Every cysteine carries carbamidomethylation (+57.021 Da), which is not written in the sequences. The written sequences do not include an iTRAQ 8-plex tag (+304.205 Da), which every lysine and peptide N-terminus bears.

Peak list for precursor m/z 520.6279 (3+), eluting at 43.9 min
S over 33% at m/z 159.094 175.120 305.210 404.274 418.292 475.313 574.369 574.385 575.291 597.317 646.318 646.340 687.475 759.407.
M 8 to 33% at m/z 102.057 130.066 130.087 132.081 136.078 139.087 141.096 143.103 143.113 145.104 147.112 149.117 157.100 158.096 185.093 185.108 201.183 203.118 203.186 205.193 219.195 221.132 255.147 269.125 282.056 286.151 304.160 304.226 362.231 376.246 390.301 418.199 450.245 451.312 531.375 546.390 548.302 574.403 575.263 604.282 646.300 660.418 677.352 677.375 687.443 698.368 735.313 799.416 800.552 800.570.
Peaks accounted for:
y1-NH3	158.096
y1	175.120
y2-NH3	286.151
a1	390.301
b1	418.292
y3	450.245
b2	531.375
y4	597.317
b3	660.418
y5	698.368
y6	799.416
Peptide: ILETTTFFQR (very high)
Theoretical neutral mass: 1558.8662 Da
Explained intensity: 23%
Bond coverage: 8 of 9
Protein match: UDP-glucose glycoprotein glucosyltransferase 1 (UGGT1, A0ABI7YAP5)
Organism: Felis catus

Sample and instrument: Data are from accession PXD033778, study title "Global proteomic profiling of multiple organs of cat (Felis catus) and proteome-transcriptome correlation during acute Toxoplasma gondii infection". Source organism: Felis catus. Enzyme used for proteolysis: trypsin. The instrument used was TripleTOF 5600.